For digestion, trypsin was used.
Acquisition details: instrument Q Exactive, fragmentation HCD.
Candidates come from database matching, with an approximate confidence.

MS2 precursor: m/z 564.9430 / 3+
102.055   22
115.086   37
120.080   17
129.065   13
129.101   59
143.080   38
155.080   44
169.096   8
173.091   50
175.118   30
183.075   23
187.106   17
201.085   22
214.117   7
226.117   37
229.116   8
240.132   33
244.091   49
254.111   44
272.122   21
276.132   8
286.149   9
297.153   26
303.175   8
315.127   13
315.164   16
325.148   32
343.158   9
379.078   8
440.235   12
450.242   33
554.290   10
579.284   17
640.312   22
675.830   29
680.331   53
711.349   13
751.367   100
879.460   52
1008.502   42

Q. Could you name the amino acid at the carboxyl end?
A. Arginine [R].

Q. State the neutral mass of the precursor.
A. It is 1691.807 Da, since (m/z − 1.00728) × 3 gives that value.

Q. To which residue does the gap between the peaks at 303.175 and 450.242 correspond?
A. Observed difference: 147.067. Matching residue: phenylalanine (F). Residue mass: 147.068.

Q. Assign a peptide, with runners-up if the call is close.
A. EAAAAGDVEKATEFQR, very strong

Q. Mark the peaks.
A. 175.12: y1, 303.18: y2, 450.24: y3, 579.28: y4, 680.33: y5, 751.37: y6, 879.46: y7, 440.24: y7²⁺, 1008.50: y8, 554.29: y9²⁺, 640.31: y11²⁺, 675.83: y12²⁺, 711.35: y13²⁺, 201.09: b2, 272.12: b3, 343.16: b4, 286.15: y2-NH3, 183.08: b2-H2O, 254.11: b3-H2O, 325.15: b4-H2O, 102.06: a1, 173.09: a2, 315.16: a4, 115.09: internal-AA-CO, 129.07: internal-AG, 143.08: internal-AA, 214.12: internal-AAA, 229.12: internal-VE, 244.09: internal-AGD, 276.13: internal-FQ, 315.13: internal-AAGD, 120.08: F immonium

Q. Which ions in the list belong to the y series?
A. y1, y2, y3, y4, y5, y6, y7, y8, y9, y11, y12 and y13.

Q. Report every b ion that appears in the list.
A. b2, b3 and b4.